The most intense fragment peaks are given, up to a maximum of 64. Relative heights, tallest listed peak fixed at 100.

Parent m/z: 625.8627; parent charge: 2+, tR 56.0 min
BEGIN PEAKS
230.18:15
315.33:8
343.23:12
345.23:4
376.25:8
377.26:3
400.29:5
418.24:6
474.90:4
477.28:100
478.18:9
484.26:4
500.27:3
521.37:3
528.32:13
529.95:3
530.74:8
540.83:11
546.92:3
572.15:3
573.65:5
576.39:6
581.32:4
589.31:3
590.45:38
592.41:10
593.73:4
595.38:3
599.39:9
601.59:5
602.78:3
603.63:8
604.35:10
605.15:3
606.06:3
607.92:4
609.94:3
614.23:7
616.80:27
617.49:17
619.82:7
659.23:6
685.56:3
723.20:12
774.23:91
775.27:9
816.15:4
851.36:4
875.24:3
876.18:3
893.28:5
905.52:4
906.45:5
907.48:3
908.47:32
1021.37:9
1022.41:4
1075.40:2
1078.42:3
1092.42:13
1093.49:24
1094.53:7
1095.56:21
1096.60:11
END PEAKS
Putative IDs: {"[TMT6plex]-LGQMDTK[TMT6plex]": "firm"}
Mods: a TMT 6/10/11-plex tag on the N-terminus and a TMT 6/10/11-plex tag on K7
Chemical formula: C48[13C]8H97N11[15N]2O16S
Neutral mass: 1249.711 Da
Order not fixed by the main ion series: none
Assignments:
ion	m/z
a1	315.33
b1	343.23
y1	376.25
y1 isotope	377.26
b2	400.29
y2	477.28
y2 isotope	478.18
a3	500.27
b3	528.32
y3	592.41
p-H2O^2	616.80
b4	659.23
b5	774.23
b5 isotope	775.27
y5	851.36
y6	908.47

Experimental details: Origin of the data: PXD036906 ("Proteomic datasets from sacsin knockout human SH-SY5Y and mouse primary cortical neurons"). Derived from Mus musculus. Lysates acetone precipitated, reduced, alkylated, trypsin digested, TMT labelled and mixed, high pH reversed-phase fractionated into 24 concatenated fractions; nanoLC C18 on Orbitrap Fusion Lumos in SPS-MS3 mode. The enzyme used for digestion was trypsin. Fragmentation | CID. Fragments were measured at unit resolution, so match them within 0.5 m/z.